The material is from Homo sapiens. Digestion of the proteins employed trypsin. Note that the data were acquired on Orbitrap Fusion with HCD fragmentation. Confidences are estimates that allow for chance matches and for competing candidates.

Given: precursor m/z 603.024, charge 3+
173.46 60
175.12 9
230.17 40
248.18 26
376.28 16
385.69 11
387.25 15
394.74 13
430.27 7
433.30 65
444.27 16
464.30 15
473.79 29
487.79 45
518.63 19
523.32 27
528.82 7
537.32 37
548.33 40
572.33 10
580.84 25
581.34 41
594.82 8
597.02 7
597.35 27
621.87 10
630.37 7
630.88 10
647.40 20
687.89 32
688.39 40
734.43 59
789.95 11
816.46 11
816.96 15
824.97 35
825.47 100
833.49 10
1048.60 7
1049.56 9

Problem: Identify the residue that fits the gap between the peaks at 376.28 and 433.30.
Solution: gap=57.02; residue=glycine (G); residue mass=57.02

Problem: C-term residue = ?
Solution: Lysine, K.

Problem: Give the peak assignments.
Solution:
230.17  whole tag
376.28  y1
387.25  b3^2
433.30  y2
444.27  b4^2
487.79  b5^2
537.32  b6^2
548.33  y3
580.84  b7^2
597.02  precursor-18^3
597.35  precursor-17^3
630.37  b8^2
630.88  b8^2 M+1
647.40  y4
687.89  b9^2
688.39  b9^2 M+1
734.43  y5
816.46  y6-17
833.49  y6

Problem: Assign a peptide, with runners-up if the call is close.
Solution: (tmt)-K(tmt)GENSVSVDGK(tmt)
Match probability: 0.99

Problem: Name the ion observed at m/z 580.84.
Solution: Ion: b7^2. m/z: 580.84. Corresponds to the first 7 residues (KGENSVS), charge 2+.